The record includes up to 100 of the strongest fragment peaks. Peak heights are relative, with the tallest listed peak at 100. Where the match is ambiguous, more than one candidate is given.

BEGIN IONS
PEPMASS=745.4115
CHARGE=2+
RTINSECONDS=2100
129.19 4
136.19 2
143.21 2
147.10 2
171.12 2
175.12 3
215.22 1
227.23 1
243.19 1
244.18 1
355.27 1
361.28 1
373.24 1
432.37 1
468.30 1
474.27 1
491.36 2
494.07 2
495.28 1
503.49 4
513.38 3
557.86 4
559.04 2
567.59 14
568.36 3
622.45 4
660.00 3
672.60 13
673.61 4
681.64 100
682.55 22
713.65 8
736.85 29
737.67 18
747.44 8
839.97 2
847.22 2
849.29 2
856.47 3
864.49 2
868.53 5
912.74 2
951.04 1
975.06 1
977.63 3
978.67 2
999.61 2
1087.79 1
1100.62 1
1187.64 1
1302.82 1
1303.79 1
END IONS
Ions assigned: y9²⁺ at 567.59, b12²⁺ at 672.60, b8 at 868.53, y1-H2O at 129.19, y5 at 622.45, y8 at 977.63, b5 at 513.38, y7 at 864.49, a2 at 143.21, y4 at 491.36, b9 at 999.61, y8 M+1 at 978.67, b10 at 1100.62, b11 at 1187.64
Potential peptides:
1) AVADRLLEMTSRK - confident, 99%
Molecular formula: C62H112N20O20S
Precursor error: +0.1 ppm
Intensity explained: 19%
Backbone bonds with an ion: 8 of 12
Species: Homo sapiens

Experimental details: Derived from Homo sapiens. Conditions of this sample: strain: HEK293T; material: cells; extract: GFP-Trap immunoprecipitate, on-bead tryptic digest. Digestion of the proteins employed trypsin. Spectra from Orbitrap Fusion, fragmentation method HCD. Fragments were measured at unit resolution, so match them within 0.5 m/z.